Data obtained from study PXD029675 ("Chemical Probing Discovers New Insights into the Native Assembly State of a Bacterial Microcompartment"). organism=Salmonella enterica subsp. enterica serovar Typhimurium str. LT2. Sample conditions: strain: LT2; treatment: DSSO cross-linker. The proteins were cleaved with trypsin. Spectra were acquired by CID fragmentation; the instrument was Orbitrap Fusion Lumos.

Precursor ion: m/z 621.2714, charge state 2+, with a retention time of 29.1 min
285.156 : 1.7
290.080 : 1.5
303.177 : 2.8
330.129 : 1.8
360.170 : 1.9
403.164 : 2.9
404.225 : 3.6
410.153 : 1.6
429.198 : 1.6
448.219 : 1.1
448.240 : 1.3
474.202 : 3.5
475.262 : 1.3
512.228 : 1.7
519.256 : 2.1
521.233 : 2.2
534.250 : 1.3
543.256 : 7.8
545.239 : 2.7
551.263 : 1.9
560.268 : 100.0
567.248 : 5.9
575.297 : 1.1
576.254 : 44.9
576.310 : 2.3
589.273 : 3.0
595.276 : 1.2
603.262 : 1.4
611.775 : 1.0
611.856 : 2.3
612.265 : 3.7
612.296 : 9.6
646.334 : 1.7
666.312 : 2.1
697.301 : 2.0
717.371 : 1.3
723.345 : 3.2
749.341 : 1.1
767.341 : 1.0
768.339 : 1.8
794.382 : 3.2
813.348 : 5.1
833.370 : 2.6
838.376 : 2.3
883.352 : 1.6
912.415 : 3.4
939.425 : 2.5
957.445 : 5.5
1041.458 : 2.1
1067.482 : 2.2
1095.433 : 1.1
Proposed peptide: AEEVM[+15.9949]AM[+15.9949]DSVK
Match confidence: 90%
PTMs: oxidation on M5 and oxidation on M7
Elemental formula: C49H84N12O21S2
Theoretical neutral mass: 1240.5315 Da
Matched intensity: 11%
Bond coverage: 7 of 10
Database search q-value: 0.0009
Measured neutral mass: 1240.528 Da
Stretches of unproven order: A1-E2, D8-V10
Assignments: 330.129 is b3 | 429.198 is b4 | 448.240 is y4 | 512.228 is y9-H2O++ | 521.233 is y9++ | 589.273 is precursor-CH4SO++ | 595.276 is y5 | 612.265 is precursor-H2O++ | 666.312 is y6 | 813.348 is y7 | 912.415 is y8 | 1041.458 is y9 | 1095.433 is b10